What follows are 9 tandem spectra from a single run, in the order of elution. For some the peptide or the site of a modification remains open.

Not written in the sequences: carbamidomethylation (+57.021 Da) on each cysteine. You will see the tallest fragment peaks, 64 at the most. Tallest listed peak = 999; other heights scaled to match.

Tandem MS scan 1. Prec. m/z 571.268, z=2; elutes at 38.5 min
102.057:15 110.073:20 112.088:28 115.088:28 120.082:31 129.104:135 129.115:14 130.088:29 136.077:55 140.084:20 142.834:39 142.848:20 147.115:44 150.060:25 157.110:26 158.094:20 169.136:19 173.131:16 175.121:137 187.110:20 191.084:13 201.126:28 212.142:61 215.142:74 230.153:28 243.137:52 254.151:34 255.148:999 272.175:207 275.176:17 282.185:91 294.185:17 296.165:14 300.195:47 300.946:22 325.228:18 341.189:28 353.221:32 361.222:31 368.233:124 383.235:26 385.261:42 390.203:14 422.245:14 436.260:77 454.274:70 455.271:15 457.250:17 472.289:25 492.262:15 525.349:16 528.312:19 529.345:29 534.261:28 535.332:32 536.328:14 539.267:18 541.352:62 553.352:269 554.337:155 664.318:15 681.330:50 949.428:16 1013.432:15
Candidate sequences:
* KYMM(+15.99)DYFK - 50%
* KYM(+15.99)MDYFK - 35%
* something else - 15%
Explained peaks under the best match:
imm(Y)	136.08
y1	147.12
imm(F)	120.08
y1-NH3	130.09
y2	294.19
y3	457.25

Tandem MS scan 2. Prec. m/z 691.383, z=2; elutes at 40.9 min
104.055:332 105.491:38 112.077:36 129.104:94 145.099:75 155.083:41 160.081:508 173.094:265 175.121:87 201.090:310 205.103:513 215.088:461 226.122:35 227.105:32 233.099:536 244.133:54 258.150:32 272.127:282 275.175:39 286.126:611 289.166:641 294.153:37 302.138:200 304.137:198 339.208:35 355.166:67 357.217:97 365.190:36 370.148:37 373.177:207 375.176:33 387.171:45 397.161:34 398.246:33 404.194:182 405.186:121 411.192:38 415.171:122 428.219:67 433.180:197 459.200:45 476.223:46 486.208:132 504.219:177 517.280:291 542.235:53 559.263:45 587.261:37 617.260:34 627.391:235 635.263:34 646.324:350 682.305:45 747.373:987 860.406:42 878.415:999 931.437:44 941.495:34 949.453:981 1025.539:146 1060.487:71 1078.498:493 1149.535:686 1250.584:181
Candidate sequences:
* KDIPVYLYDQK - 90%
Modified residues: none
Elemental formula: C65H100N14O19
Cleavages seen: 3 of 10
Explained peaks:
y3-NH3	373.18
y8	1025.54
b3	357.22
b2	244.13
y2	275.18
b3-H2O	339.21
b2-H2O	226.12
y2-NH3	258.15
b2-NH3	227.11

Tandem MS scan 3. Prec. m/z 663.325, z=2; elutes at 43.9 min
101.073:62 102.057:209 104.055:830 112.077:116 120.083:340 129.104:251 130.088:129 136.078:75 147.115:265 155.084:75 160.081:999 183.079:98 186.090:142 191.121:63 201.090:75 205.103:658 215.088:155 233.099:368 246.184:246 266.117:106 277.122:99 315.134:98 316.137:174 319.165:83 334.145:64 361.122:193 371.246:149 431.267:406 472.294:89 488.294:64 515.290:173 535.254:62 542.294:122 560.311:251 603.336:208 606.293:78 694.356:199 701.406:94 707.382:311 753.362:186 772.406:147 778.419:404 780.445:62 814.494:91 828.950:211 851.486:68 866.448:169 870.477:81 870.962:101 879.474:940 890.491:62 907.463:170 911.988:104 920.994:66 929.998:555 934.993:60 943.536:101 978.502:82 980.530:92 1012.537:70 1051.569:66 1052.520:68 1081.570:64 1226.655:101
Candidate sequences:
* MNDVIFAGSESR - 90%
Modified residues: none
Elemental formula: C55H88N16O20S
Cleavages seen: 5 of 11
Explained peaks:
imm(M)	104.06
imm(F)	120.08
imm(E)	102.06
b3	361.12
y7	753.36
y8	866.45
y6	606.29
y5	535.25
Apparently also in the isolation window: MTTLRPPTNAEAFEGQVK/3 at m/z 664.02, with y1 147.12, b2 233.10, y2 246.18, b3 334.15, y4 431.27, y5 560.31, b5 603.34, y6 707.38, y7 778.42, y8 907.46, y9 978.50, b9 1012.54

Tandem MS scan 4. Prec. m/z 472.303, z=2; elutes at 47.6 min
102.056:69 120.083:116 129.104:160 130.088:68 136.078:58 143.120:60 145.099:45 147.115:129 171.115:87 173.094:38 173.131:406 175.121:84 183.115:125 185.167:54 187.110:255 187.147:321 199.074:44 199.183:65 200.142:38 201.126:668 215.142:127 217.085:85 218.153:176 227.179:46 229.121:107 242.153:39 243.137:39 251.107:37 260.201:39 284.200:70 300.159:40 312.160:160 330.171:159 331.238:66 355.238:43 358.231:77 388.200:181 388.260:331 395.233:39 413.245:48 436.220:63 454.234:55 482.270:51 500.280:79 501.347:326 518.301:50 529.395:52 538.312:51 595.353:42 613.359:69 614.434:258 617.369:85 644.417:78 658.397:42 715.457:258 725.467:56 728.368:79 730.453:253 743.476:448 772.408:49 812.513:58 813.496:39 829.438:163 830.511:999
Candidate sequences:
* ISEILGLAK - 99%
Modified residues: none
Elemental formula: C43H78N10O13
Cleavages seen: 8 of 8
Explained peaks:
y8	830.51
b2	201.13
y7	743.48
a2	173.13
y4	388.26
y5	501.35
y6	614.43
y2	218.15
b3-H2O	312.16
y1-H2O	129.10
b3	330.17
y1	147.12
internal EI-CO	215.14
b2-H2O	183.12
internal LG	171.12
internal SE	217.09
internal ILG	284.20
b6	613.36
imm(E)	102.06
y1-NH3	130.09
y3	331.24
internal IL-CO	199.18
internal LG-CO	143.12
y7-H2O	725.47
internal EILG	413.25
internal IL	227.18
internal SE-H2O	199.07
internal LGLA	355.24
b6-H2O	595.35
internal EI	243.14
internal GLA	242.15
y2-H2O	200.14

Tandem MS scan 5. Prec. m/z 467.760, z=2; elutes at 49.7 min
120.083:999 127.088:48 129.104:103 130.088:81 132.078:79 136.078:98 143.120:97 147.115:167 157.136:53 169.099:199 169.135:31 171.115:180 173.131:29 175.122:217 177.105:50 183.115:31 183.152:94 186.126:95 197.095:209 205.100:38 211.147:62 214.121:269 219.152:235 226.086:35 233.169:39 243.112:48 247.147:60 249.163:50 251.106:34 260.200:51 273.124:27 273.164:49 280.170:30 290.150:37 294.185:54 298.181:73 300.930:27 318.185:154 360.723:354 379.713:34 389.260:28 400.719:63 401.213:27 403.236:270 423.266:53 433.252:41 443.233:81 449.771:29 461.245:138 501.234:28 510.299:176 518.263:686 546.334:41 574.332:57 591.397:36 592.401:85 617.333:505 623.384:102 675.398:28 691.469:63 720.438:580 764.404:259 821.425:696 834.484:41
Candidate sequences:
* LGFVDLDR - 99%
Modified residues: none
Elemental formula: C42H67N11O13
Cleavages seen: 7 of 7
Explained peaks:
imm(F)	120.08
y7	821.43
y4	518.26
y5	617.33
y3	403.24
y6	764.40
internal FV-CO	219.15
y1	175.12
b2	171.12
b3	318.19
a2	143.12
internal FV	247.15
internal GF-CO	177.11
internal GF	205.10
y2	290.15
y4-NH3	501.23
y2-NH3	273.12
Apparently also in the isolation window: VNPLSYIK/2 at m/z 467.28, with y1 147.12, b2 214.12, y2 260.20, y3 423.27, y4 510.30, y5 623.38, y6 720.44, y7 834.48

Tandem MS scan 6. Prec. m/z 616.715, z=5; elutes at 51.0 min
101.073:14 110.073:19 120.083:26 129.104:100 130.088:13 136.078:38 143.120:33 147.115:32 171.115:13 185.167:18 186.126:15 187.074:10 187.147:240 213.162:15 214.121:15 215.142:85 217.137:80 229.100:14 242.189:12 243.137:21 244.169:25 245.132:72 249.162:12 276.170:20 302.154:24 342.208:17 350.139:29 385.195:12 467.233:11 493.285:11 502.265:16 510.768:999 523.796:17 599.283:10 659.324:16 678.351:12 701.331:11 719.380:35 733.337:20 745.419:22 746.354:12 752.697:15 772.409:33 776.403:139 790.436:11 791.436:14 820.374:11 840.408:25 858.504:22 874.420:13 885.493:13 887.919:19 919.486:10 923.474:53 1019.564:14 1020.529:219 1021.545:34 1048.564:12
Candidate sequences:
* IKPMINQIETHPEFPQNELHEFMEK - 90%
Modified residues: none
Elemental formula: C138H211N35O41S2
Cleavages seen: 6 of 24
Explained peaks:
y1-H2O	129.10
y1	147.12
imm(F)	120.08
y14²⁺	887.92
imm(H)	110.07
imm(Q)	101.07
y1-NH3	130.09
b2	242.19
y6	820.37
y11²⁺	701.33
y7²⁺	467.23

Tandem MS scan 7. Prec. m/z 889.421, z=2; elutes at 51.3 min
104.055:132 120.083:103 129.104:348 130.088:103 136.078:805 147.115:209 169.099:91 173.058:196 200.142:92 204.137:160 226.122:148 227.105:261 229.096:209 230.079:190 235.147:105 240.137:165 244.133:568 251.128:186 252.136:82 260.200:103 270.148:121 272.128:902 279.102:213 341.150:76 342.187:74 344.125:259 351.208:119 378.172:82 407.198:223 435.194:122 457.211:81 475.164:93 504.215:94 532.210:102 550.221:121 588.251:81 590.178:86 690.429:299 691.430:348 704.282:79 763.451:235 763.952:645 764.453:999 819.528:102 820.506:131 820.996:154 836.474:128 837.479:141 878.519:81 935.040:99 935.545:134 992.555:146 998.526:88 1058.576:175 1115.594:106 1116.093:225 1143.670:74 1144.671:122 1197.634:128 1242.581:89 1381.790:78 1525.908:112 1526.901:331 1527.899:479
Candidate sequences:
* MFEKEDGDIFNTFGK - 90%
Modified residues: none
Elemental formula: C80H116N18O26S
Cleavages seen: 4 of 14
Explained peaks:
y1	147.12
y2	204.14
imm(M)	104.06
y3	351.21
imm(F)	120.08
y1-NH3	130.09
y11	1242.58

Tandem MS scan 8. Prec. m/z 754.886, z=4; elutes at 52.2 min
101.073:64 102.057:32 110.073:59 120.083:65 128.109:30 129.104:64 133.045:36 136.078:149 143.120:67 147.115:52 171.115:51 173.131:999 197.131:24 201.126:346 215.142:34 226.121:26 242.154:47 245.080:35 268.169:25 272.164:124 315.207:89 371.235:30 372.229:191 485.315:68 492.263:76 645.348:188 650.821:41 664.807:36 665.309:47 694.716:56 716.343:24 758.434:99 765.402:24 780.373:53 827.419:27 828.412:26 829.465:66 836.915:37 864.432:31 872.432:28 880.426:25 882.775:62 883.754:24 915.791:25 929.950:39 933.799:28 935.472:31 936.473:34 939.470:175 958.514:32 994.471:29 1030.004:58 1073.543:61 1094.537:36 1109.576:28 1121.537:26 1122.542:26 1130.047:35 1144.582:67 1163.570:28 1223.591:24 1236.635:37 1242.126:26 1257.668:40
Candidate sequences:
* TVAVYSEADKDALHMQLADEAICIGPAK - 99%
Modified residues: only the fixed ones
Elemental formula: C130H210N34O44S2
Cleavages seen: 17 of 27
Explained peaks:
a2	173.13
b2	201.13
y4	372.23
y6	645.35
y26³⁺	939.47
imm(Y)	136.08
b3	272.16
y7	758.43
y3	315.21
y5	485.32
internal VA-CO	143.12
y11	1144.58
y8	829.47
imm(Q)	101.07
y1-H2O	129.10
y24³⁺	882.78
y10	1073.54
imm(H)	110.07
b19²⁺	1030.00
y1	147.12
internal VA	171.12
internal QL	242.15
y12	1257.67
imm(C(cam))	133.05
b20²⁺	1094.54
b21²⁺	1130.05
internal DE	245.08
y9	958.51
imm(E)	102.06
b4	371.24
b26³⁺	933.80
y15²⁺	827.42
internal GPA	226.12
y23³⁺	828.41
b21-NH3²⁺	1121.54
y23²⁺	1242.13
internal IGP	268.17
y25³⁺	915.79
b16²⁺	880.43

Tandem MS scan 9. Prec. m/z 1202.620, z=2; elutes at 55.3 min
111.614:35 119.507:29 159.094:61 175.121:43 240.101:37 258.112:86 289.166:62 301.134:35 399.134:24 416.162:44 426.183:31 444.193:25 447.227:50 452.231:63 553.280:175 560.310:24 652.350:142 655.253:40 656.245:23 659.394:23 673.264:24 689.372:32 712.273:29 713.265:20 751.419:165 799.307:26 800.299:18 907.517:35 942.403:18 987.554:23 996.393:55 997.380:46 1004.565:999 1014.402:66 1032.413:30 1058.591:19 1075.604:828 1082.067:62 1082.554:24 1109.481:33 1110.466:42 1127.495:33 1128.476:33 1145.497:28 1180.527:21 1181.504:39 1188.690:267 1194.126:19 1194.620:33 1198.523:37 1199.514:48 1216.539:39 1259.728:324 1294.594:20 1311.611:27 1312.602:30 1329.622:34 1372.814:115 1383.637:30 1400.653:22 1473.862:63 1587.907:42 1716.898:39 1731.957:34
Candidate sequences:
* EQWNDGSNTLAIAPGVVVTYNR - 95%
Modified residues: none
Elemental formula: C105H162N30O35
Cleavages seen: 17 of 21
Explained peaks:
y9	1004.57
y10	1075.60
y12	1259.73
y11	1188.69
y4	553.28
y6	751.42
y5	652.35
y13	1372.81
b2	258.11
b9-H2O	1014.40
y14	1473.86
y3	452.23
y2	289.17
imm(W)	159.09
b11-NH3	1199.51
internal WND	416.16
y1	175.12
y15	1587.91
b5-H2O	655.25
b11	1216.54
b11-H2O	1198.52
b2-H2O	240.10
internal WN	301.13
y8	907.52
y17	1731.96
b12	1329.62
b10-H2O	1127.50
b10-NH3	1128.48
b3-H2O	426.18
b9	1032.41
b12-NH3	1312.60
b13-NH3	1383.64
b6-H2O	712.27
b10	1145.50
b12-H2O	1311.61
b7-H2O	799.31
b3	444.19
b5	673.26
b5-NH3	656.25
b13	1400.65
b6-NH3	713.27
b7-NH3	800.30
Apparently also in the isolation window: NKPTFTPNVDTGDFVIVINADK/2 at m/z 1203.13, with y4 447.23, y5 560.31, b6 689.37, y16 1716.90

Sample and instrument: Conditions of this sample: material: bacterial cells; medium: meat simulation medium; time: exponential growth phase. Digestion enzyme: trypsin. Data were collected with HCD fragmentation on Q Exactive HF-X.